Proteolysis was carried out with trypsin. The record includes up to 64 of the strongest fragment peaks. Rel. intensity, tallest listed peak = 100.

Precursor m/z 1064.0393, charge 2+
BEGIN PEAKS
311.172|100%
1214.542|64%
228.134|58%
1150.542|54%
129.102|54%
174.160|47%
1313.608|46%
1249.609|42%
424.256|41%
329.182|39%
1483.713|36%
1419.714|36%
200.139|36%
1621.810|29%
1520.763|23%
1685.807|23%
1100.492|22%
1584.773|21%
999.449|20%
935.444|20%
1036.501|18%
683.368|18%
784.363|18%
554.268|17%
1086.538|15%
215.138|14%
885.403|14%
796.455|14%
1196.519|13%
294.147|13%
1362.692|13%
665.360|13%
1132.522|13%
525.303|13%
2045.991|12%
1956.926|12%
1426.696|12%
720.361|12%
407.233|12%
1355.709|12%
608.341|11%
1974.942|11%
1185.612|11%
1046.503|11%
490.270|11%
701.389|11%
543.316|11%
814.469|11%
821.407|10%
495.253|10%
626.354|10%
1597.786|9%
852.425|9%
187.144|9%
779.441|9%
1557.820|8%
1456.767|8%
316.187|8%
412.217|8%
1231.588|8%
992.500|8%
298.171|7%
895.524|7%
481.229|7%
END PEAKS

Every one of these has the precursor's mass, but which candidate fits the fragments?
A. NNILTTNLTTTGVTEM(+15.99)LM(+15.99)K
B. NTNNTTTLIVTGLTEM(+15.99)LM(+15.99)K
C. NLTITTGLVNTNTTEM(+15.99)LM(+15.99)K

The answer is C. The counts of b and y ions that match are 4 for A, 4 for B and 18 for C.

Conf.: 99%
What each peak is: y2 at 294.147 | y3 at 407.233 | y4 at 554.268 | y6 at 784.363 | y7 at 885.403 | y8 at 999.449 | y9 at 1100.492 | y10 at 1214.542 | y11 at 1313.608 | y12 at 1426.696 | y13 at 1483.713 | y14 at 1584.773 | y15 at 1685.807 | b2 at 228.134 | b3 at 329.182 | b5 at 543.316 | b7 at 701.389 | b8 at 814.469 | y1-18 at 129.102 | y4-64 at 490.270 | y6-64 at 720.361 | y7-64 at 821.407 | y9-64 at 1036.501 | y10-64 at 1150.542 | y10-18 at 1196.519 | y11-64 at 1249.609 | y12-64 at 1362.692 | y13-64 at 1419.714 | y14-64 at 1520.763 | y15-64 at 1621.810 | b3-18 at 311.172 | b4-18 at 424.256 | b5-18 at 525.303 | b6-18 at 626.354 | b7-18 at 683.368 | b8-18 at 796.455 | b9-18 at 895.524 | a2 at 200.139 | internal LT-28 at 187.144 | internal LT at 215.138 | internal TIT at 316.187